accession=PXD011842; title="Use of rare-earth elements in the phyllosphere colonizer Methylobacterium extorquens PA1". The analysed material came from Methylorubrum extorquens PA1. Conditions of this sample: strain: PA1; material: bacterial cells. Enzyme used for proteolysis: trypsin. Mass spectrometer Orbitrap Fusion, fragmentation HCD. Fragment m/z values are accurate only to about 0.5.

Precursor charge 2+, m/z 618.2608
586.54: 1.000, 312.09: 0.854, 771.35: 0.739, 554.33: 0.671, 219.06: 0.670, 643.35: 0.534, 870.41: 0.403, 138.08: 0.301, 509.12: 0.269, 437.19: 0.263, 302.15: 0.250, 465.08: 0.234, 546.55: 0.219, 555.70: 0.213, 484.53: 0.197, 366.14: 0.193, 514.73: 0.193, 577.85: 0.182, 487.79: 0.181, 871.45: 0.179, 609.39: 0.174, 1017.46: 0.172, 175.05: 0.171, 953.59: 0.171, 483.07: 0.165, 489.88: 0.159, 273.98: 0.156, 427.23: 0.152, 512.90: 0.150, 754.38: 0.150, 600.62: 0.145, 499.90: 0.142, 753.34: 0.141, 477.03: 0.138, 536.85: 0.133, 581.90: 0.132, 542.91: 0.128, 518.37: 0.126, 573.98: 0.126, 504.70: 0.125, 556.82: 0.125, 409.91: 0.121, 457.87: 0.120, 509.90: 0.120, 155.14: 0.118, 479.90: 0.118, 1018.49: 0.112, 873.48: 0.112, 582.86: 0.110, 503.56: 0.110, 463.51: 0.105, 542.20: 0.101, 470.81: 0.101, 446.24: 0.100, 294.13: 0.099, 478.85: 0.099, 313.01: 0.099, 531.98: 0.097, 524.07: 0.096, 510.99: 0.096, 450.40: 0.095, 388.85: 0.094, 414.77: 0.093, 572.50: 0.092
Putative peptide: AM(ox)M(ox)VQSEDHR, probability 99%
Mass error: -0.0 ppm; Matched intensity: 38%; Backbone bonds with an ion: 7 of 9; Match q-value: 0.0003; Organism: Methylorubrum extorquens; Stretches of unproven order: A1-M2, S6-E7
Peak assignments:
586.54: 1.000 [unknown], 312.09: 0.854 [y2], 771.35: 0.739 [y6], 554.33: 0.671 [unknown], 219.06: 0.670 [b2], 643.35: 0.534 [y5], 870.41: 0.403 [y7], 138.08: 0.301 [unknown], 509.12: 0.269 [unknown], 437.19: 0.263 [a4], 302.15: 0.250 [unknown], 465.08: 0.234 [b4], 546.55: 0.219 [unknown], 555.70: 0.213 [unknown], 484.53: 0.197 [unknown], 366.14: 0.193 [b3], 514.73: 0.193 [unknown], 577.85: 0.182 [unknown], 487.79: 0.181 [unknown], 871.45: 0.179 [y7 M+1], 609.39: 0.174 [precursor-H2O^2], 1017.46: 0.172 [y8], 175.05: 0.171 [y1], 953.59: 0.171 [unknown], 483.07: 0.165 [unknown], 489.88: 0.159 [unknown], 273.98: 0.156 [unknown], 427.23: 0.152 [y3], 512.90: 0.150 [unknown], 754.38: 0.150 [unknown], 600.62: 0.145 [unknown], 499.90: 0.142 [unknown], 753.34: 0.141 [y6-H2O], 477.03: 0.138 [unknown], 536.85: 0.133 [unknown], 581.90: 0.132 [unknown], 542.91: 0.128 [unknown], 518.37: 0.126 [unknown], 573.98: 0.126 [unknown], 504.70: 0.125 [unknown], 556.82: 0.125 [unknown], 409.91: 0.121 [unknown], 457.87: 0.120 [unknown], 509.90: 0.120 [unknown], 155.14: 0.118 [unknown], 479.90: 0.118 [unknown], 1018.49: 0.112 [y8 M+1], 873.48: 0.112 [unknown], 582.86: 0.110 [unknown], 503.56: 0.110 [unknown], 463.51: 0.105 [unknown], 542.20: 0.101 [unknown], 470.81: 0.101 [unknown], 446.24: 0.100 [unknown], 294.13: 0.099 [y2-H2O], 478.85: 0.099 [unknown], 313.01: 0.099 [unknown], 531.98: 0.097 [unknown], 524.07: 0.096 [unknown], 510.99: 0.096 [unknown], 450.40: 0.095 [unknown], 388.85: 0.094 [unknown], 414.77: 0.093 [unknown], 572.50: 0.092 [unknown]